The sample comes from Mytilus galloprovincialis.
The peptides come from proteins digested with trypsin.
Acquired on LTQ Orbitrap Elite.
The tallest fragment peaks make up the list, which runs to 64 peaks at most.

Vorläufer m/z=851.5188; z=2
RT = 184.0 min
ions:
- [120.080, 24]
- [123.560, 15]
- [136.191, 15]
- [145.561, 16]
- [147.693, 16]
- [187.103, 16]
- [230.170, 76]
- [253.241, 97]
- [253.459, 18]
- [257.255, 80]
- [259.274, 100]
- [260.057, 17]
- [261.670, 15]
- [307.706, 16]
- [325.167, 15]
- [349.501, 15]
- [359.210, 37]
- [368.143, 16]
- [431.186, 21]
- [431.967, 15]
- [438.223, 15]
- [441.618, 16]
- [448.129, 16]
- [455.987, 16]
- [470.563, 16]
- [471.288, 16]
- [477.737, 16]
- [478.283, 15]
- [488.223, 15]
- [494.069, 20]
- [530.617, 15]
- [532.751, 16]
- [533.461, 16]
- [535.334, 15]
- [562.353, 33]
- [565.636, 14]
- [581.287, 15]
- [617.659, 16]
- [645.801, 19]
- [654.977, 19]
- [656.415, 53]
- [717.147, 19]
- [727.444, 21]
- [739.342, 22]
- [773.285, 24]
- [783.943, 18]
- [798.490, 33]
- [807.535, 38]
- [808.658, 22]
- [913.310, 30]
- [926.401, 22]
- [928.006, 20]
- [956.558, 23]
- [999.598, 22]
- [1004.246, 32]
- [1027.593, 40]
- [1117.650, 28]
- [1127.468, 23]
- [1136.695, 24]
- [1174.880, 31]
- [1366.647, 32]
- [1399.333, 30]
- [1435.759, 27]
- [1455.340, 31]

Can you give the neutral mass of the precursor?
Result 1701.023 Da; calc: (m/z − 1.00728) × 2.

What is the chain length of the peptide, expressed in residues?
Peptide length = 12 residues.

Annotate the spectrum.
| m/z | ion |
|---|---|
| 562.353 | y(2) +WK(+229.16) |
| 1117.650 | y(9) |
| 359.210 | b(1) +(+229.16)-E |
| 656.415 | b(4) +LLA |
| 727.444 | b(5) +A |
| 798.490 | b(6) +A |
| 956.558 | b(8) +TG |
| 1027.593 | b(9) +A |
| 999.598 | a(9) |
| 230.170 | cleaved tag |

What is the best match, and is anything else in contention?
* (+229.16)-ELLAAATGAIWK(+229.16), 99%

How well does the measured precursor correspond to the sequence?
Theoretical m/z = 851.5188, thus error = 0.0 ppm.

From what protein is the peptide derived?
U-box domain-containing protein (MGAL_10B000890, A0A8B6HT10), residues 751 to 762; it is shared, with other genes numbering 1.

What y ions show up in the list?
y2 and y9.

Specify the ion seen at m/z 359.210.
That peak, m/z 359.210, is b(1): the first residue (E), charge 1+.